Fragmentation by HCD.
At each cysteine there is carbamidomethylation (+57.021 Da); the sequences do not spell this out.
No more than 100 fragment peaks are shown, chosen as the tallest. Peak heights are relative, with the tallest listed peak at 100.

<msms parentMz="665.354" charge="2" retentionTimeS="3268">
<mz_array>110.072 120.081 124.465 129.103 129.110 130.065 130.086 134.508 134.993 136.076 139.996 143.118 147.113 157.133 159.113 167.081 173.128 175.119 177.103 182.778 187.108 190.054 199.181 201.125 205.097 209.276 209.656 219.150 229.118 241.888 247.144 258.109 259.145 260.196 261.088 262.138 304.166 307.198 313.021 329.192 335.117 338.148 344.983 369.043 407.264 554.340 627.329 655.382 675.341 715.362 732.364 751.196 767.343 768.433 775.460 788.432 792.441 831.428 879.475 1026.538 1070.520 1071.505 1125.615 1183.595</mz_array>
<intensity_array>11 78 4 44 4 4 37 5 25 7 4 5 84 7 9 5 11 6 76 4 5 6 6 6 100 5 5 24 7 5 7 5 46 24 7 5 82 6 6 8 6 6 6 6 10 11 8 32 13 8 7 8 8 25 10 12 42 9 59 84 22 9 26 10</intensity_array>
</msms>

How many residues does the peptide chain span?
It contains 11 residues.

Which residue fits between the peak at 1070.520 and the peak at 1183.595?
For a gap of 113.075, the match is leucine or isoleucine (L/I), with residue mass 113.084.

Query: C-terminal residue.
Lysine (K)

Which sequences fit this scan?
GFVFSHTFFIK - 99%

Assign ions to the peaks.
immonium H at 110.072 | immonium F at 120.081 | y1-H2O at 129.103 | y1-NH3 at 130.086 | y1 at 147.113 | a2 at 177.103 | b2 at 205.097 | int. FV-CO at 219.150 | int. FV at 247.144 | y2 at 260.196 | b3 at 304.166 | y3 at 407.264 | y4 at 554.340 | y5 at 655.382 | y6 at 792.441 | y7 at 879.475 | y8 at 1026.538 | b9 at 1070.520 | y9 at 1125.615 | b10 at 1183.595